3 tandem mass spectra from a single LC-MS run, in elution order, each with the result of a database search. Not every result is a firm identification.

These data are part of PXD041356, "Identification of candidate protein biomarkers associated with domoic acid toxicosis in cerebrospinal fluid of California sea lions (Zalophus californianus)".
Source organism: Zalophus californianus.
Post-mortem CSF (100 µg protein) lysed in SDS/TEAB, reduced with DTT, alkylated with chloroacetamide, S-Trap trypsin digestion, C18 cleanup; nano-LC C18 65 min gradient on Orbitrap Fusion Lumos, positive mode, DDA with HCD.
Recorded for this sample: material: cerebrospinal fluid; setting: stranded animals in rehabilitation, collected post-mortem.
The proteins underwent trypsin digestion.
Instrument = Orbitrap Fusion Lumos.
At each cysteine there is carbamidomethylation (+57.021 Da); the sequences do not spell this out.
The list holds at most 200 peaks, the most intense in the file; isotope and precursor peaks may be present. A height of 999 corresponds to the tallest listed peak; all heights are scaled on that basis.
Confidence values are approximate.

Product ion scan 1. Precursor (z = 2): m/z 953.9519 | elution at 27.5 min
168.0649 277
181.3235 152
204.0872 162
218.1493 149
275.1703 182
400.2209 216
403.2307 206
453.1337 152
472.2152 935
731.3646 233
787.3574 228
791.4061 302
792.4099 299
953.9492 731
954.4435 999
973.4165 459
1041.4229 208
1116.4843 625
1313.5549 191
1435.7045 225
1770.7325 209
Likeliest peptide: AREN[Deamidated]GNVGTSEPGAYQGAK, probability 0.75; alternatively another sequence or form, probability 0.25
Peak labels: 218.15 y2+, 275.17 y3+, 403.23 y4+, 791.41 y8+, 1435.70 y15+, 472.22 b4+, 1116.48 b11+, 953.95 precursor++, 792.41 y8+ iso1, 954.44 precursor++ iso1

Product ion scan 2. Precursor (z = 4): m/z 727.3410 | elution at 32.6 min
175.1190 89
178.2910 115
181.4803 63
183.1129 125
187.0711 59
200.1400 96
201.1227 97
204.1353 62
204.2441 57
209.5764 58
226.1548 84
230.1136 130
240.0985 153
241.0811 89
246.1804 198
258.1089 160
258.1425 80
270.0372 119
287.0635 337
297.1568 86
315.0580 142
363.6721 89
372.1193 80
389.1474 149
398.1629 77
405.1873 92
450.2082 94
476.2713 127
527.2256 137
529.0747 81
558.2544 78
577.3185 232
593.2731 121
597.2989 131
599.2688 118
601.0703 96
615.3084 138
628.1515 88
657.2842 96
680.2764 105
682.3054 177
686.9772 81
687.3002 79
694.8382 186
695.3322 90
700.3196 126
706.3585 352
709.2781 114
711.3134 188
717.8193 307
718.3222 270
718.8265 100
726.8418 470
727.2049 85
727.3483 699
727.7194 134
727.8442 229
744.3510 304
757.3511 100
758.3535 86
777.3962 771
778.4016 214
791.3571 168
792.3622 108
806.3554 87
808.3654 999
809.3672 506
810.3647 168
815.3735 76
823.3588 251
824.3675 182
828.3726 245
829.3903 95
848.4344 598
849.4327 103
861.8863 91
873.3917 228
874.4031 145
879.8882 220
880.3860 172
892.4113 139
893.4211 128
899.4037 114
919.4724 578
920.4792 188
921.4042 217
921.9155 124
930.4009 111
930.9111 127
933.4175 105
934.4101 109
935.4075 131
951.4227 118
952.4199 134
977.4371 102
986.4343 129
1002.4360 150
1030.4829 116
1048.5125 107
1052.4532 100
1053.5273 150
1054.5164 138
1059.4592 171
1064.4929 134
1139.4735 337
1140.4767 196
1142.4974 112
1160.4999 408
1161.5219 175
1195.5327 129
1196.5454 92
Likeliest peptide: KAEGAGTEEEGTPKEN[Deamidated]ETQAAAETTEVK, probability 0.90
Peak labels: 246.18 y2+, 476.27 y4+, 577.32 y5+, 706.36 y6+, 777.40 y7+, 848.43 y8+, 919.47 y9+, 200.14 b2+, 615.31 b7+, 744.35 b8+, 873.39 b9+, 1002.44 b10+, 1059.46 b11+, 1160.50 b12+, 815.37 b16++, 879.89 b17++, 930.40 b18++, 686.98 b20+++, 183.11 b2-NH3+, 597.30 b7-H2O+, 363.67 b8-H2O++, 1142.50 b12-H2O+, 806.36 b16-H2O++, 921.40 b18-H2O++, 230.11 internal AGT, 240.10 internal AEG-H2O, 258.11 internal AEG, 599.27 internal PKEN[Deamidated]E, 778.40 y7+ iso1, 849.43 y8+ iso1, 880.39 b17++ iso1, 920.48 y9+ iso1

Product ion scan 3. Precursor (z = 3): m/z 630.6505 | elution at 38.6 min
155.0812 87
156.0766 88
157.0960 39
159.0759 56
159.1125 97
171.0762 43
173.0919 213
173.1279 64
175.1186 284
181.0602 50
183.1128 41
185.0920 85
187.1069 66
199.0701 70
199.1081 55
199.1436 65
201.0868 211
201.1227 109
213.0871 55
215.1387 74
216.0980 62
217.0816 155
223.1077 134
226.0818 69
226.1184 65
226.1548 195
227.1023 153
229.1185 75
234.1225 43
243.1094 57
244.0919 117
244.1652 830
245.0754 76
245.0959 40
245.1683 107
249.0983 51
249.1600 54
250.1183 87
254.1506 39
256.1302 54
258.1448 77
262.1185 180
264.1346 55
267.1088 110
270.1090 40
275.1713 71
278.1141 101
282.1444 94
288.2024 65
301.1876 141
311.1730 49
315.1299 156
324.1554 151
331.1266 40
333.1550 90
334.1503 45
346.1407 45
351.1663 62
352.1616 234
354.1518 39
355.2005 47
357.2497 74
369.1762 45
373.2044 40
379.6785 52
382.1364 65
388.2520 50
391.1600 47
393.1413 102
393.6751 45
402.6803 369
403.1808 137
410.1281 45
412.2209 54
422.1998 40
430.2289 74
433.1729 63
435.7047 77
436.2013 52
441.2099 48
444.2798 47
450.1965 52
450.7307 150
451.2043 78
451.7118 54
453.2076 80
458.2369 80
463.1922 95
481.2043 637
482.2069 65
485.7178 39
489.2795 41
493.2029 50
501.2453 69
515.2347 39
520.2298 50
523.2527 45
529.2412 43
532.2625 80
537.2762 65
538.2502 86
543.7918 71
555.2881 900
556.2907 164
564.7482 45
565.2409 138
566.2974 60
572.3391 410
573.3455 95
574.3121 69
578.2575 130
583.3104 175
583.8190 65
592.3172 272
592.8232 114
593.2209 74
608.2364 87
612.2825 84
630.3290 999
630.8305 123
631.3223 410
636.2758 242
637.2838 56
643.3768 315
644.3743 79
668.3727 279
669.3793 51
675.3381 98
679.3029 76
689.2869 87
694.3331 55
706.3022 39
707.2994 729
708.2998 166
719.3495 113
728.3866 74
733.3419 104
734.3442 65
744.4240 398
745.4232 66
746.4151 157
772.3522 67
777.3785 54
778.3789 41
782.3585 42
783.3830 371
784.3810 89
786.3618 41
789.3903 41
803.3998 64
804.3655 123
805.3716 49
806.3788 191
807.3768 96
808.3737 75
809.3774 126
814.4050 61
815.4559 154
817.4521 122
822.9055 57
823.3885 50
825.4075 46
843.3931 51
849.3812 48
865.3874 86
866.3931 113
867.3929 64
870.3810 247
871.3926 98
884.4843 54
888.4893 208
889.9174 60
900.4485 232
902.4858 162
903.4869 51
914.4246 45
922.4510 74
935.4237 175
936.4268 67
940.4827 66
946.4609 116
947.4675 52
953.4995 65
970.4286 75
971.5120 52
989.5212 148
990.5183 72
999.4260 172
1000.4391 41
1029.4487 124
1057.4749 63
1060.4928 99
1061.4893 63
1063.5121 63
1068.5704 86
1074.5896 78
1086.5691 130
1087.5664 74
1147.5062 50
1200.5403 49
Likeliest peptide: VN[Deamidated]HEPEPPSSATAGASLPK, probability 0.95
Peak labels: 244.17 y2+, 357.25 y3+, 444.28 y4+, 572.34 y6+, 643.38 y7+, 744.42 y8+, 815.46 y9+, 902.49 y10+, 989.52 y11+, 1086.57 y12+, 543.79 y12++, 592.32 y13++, 352.16 b3+, 481.20 b4+, 578.26 b5+, 707.30 b6+, 354.15 b6++, 402.68 b7++, 451.20 b8++, 226.15 y2-H2O+, 249.16 y5-H2O++, 884.48 y10-H2O+, 971.51 y11-H2O+, 1068.57 y12-H2O+, 583.31 y13-H2O++, 334.15 b3-H2O+, 463.19 b4-H2O+, 689.29 b6-H2O+, 393.68 b7-H2O++, 970.43 b9-H2O+, 485.72 b9-H2O++, 564.75 b11-H2O++, 565.24 b11-NH3++, 679.30 b14-H2O++, 187.11 a2+, 453.21 a4+, 216.10 internal GAS, 264.13 internal PPS-H2O, 282.14 internal PPS, 324.16 internal PEP, 369.18 internal PPSS, 382.14 internal N[Deamidated]HE, 493.20 internal HEPE, 245.17 y2+ iso1, 403.18 b7++ iso1, 482.21 b4+ iso1, 573.35 y6+ iso1, 592.82 y13++ iso1, 644.37 y7+ iso1, 708.30 b6+ iso1, 745.42 y8+ iso1, 903.49 y10+ iso1, 990.52 y11+ iso1, 1087.57 y12+ iso1